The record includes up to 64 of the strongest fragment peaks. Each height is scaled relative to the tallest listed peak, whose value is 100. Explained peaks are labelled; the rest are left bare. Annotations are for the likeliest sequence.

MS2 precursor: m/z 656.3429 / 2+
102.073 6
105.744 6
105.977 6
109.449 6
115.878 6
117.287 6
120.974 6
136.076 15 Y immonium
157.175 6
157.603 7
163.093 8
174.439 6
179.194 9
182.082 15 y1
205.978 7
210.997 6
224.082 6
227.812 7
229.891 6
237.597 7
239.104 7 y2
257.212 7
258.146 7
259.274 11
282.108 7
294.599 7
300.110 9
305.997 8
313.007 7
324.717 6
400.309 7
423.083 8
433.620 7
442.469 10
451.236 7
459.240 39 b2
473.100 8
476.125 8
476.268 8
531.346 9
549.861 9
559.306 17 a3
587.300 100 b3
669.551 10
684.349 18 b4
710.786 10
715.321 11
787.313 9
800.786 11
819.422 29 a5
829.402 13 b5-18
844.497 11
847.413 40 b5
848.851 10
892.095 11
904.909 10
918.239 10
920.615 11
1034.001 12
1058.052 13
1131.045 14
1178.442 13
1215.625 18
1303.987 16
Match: (tmt)-NDQPYILGY [0.99]
PTMs: a TMT 6/10/11-plex tag on the N-terminus | Theoretical neutral mass: 1310.6710 Da | Mass error: +0.2 ppm | Explained intensity: 39% | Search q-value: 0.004 | Measured neutral mass: 1310.671 Da | Cleavage: one end was not made by the enzyme | Stretches of unproven order: N1-D2

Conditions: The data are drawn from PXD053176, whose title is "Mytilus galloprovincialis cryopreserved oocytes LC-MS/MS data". Sampled organism(s): Mytilus galloprovincialis. The sample: material: oocytes; multiplexed conditions: seawater control, DMSO 1.5 M, ethylene glycol 1.5 M, each cryoprotectant with flash freezing or monitored slow freezing; fraction: 2. Protease used: trypsin. For these measurements the instrument was LTQ Orbitrap Elite.